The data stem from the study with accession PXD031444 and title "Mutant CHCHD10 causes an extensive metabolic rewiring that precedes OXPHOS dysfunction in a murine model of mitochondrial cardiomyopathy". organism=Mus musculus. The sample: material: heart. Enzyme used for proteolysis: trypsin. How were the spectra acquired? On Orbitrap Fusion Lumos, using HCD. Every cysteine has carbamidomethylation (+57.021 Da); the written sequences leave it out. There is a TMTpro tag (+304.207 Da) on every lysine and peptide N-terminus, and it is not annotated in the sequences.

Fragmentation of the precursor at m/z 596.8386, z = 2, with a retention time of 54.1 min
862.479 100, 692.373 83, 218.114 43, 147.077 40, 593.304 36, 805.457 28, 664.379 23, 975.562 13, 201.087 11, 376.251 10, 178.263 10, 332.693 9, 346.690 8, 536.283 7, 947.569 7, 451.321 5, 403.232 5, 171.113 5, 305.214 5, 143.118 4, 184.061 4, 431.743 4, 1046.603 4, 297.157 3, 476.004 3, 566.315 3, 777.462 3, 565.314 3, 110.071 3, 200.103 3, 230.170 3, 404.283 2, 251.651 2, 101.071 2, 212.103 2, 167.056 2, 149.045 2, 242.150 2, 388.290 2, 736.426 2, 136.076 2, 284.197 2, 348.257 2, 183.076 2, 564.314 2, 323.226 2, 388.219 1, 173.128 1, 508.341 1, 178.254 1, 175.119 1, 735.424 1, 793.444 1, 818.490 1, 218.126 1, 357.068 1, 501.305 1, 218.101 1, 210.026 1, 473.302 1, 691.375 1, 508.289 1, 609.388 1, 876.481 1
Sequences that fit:
- ACGVIGIAQ 99%
Modified residues: only the fixed ones
Calculated monoisotopic mass: 1191.6606 Da
Precursor mass error: +1.7 ppm
Backbone bonds with an ion: 8 of 8
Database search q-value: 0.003
Precursor neutral mass: 1191.663 Da
Specificity: one end was not made by the enzyme
Residues whose order the peaks leave open: none
Peak identities:
y1: 147.077
y2: 218.114
y4: 388.219
y5: 501.305
b1: 376.251
b2: 536.283
b3: 593.304
b4: 692.373
b5: 805.457
b6: 862.479
b7: 975.562
b8: 1046.603
y2-H2O: 200.103
y2-NH3: 201.087
a1: 348.257
a2: 508.289
a3: 565.314
a4: 664.379
a5: 777.462
a7: 947.569
internal-IG-CO: 143.118
internal-IG: 171.113
internal-GIA: 242.150
internal-IGI: 284.197
imm. Q: 101.071
tag ion: 305.214